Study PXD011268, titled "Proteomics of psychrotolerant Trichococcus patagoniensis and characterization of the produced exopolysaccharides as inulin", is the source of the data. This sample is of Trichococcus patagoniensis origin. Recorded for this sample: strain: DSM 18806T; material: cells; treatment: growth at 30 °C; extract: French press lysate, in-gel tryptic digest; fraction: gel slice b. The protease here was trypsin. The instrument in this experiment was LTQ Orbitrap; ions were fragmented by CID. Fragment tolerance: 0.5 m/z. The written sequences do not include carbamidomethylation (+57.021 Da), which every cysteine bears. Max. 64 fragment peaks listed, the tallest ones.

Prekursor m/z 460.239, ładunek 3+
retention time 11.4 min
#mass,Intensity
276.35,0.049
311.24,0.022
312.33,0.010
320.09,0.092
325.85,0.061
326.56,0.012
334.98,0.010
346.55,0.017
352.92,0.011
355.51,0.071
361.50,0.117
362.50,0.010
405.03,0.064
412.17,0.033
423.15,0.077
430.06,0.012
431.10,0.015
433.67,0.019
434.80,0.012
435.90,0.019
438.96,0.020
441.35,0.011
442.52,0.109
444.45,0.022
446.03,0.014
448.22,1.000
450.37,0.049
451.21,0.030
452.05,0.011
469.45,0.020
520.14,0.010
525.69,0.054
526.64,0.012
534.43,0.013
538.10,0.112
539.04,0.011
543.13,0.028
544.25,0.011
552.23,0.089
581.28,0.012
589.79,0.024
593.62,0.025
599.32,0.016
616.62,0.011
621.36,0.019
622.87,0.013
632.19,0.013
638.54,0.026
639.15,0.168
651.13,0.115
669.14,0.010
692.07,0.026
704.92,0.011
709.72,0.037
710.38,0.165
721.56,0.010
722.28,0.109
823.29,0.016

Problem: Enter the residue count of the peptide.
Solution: A total of 12 residues.

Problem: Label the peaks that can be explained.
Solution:
y2: 276.35
y5 2+: 320.09
y7 2+: 412.17
y3: 423.15
y9 2+: 525.69
y4: 552.23
y10 2+: 589.79
y5: 639.15
y6: 710.38
b7-H2O: 722.28

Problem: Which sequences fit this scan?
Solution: {"EAQKVLASEM[Oxidation]TR": "99%"}

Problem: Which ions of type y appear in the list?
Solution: y2, y3, y4, y5, y6, y7, y9 and y10.

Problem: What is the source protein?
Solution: Tyrosine--tRNA ligase (tyrS, A0A2T5IPC6), residues 293 to 304.